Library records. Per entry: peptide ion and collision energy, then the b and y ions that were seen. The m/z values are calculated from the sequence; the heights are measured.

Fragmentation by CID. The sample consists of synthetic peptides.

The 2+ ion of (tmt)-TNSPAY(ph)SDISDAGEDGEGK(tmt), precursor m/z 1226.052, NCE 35
376.276 3 (y1)
433.297 12 (y2)
445.261 7 (b2)
532.293 12 (b3)
619.361 70 (y4)
629.346 2 (b4)
700.383 6 (b5)
734.388 13 (y5)
863.431 5 (y6)
920.452 18 (y7)
943.412 9 (b6)
991.489 100 (y8)
1030.444 5 (b7)
1060.947 3 (y18²⁺)
1106.516 9 (y9)
1145.471 58 (b8)
1193.548 29 (y10)
1258.555 9 (b9)
1306.632 46 (y11)
1345.587 3 (b10)
1421.659 4 (y12)
1460.614 61 (b11)
1508.691 13 (y13)
1531.651 7 (b12)
1588.673 2 (b13)
1717.716 7 (b14)
1751.721 1 (y14)
1822.758 3 (y15)
1832.743 42 (b15)
1889.764 1 (b16)
1919.811 9 (y16)

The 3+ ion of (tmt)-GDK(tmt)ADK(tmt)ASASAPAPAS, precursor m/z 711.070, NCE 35
274.140 9 (y3)
402.219 2 (b2)
442.230 4 (y5)
473.274 9 (b5²⁺)
513.267 1 (y6)
686.867 1 (y13²⁺)
730.937 1 (b8²⁺)
766.456 3 (b9²⁺)
809.972 10 (b10²⁺)
845.491 43 (b11²⁺)
865.496 4 (y14²⁺)
894.017 5 (b12²⁺)
929.536 100 (b13²⁺)
945.541 2 (b5)
1186.663 1 (y11)

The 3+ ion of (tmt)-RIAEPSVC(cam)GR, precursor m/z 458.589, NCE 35
175.119 5 (y1)
193.639 6 (b1²⁺)
232.140 3 (y2)
250.181 5 (b2²⁺)
285.700 13 (b3²⁺)
338.166 17 (y6²⁺)
350.221 100 (b4²⁺)
386.271 3 (b1)
392.171 12 (y3)
398.748 6 (b5²⁺)
402.687 1 (y7²⁺)
438.206 7 (y8²⁺)
442.264 18 (b6²⁺)
491.239 21 (y4)
570.393 3 (b3)
571.813 17 (b8²⁺)
578.271 15 (y5)
600.324 15 (b9²⁺)
675.324 67 (y6)
699.435 5 (b4)
804.367 1 (y7)
875.404 2 (y8)
883.520 2 (b6)
988.488 1 (y9)

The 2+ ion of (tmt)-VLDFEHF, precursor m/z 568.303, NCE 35
303.145 16 (y2)
329.239 2 (b1)
432.188 2 (y3)
442.323 2 (b2)
485.763 100 (b6²⁺)
557.350 32 (b3)
579.256 10 (y4)
704.418 6 (b4)
807.367 1 (y6)
833.461 60 (b5)
970.520 1 (b6)

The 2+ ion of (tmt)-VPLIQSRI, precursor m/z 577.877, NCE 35
329.239 30 (b1)
503.294 2 (y4)
512.329 12 (b7²⁺)
539.375 6 (b3)
616.378 2 (y5)
652.460 7 (b4)
780.518 6 (b5)
826.515 100 (y7)
867.550 2 (b6)